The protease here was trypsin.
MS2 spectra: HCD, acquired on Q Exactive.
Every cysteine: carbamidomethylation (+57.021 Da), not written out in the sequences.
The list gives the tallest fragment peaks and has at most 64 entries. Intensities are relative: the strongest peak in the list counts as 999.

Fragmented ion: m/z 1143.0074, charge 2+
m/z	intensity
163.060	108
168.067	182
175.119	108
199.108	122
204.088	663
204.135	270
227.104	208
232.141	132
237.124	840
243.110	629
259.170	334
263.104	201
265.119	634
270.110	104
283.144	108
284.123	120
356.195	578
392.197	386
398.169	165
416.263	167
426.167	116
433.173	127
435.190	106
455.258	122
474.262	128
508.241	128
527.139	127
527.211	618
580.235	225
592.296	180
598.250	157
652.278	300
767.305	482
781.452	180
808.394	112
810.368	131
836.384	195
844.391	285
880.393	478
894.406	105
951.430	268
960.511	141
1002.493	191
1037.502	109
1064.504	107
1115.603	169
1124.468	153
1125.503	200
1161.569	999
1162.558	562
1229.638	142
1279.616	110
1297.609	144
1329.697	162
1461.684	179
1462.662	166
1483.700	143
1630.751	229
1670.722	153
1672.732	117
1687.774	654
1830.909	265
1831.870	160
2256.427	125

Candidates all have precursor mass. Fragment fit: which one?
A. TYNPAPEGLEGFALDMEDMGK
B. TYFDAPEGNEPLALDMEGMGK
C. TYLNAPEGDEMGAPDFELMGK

B, peptide TYFDAPEGNEPLALDMEGMGK. b and y ion matches: 2 for A, 15 for B and 3 for C.

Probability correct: 0.99
Fragment ions: 199.108 [int. PE-CO]; 204.135 [y2]; 227.104 [int. PE]; 237.124 [a2]; 263.104 [int. FD]; 265.119 [b2]; 284.123 [int. DAP]; 392.197 [y4]; 398.169 [int. PEGN]; 426.167 [int. YFD]; 527.211 [b4]; 580.235 [b5-H2O]; 598.250 [b5]; 652.278 [y6]; 767.305 [y7]; 844.391 [y16 2+]; 880.393 [y8]; 951.430 [y9]; 1064.504 [y10]; 1124.468 [b10]; 1161.569 [y11]; 1461.684 [y14]; 1670.722 [y16-NH3]; 1687.774 [y16]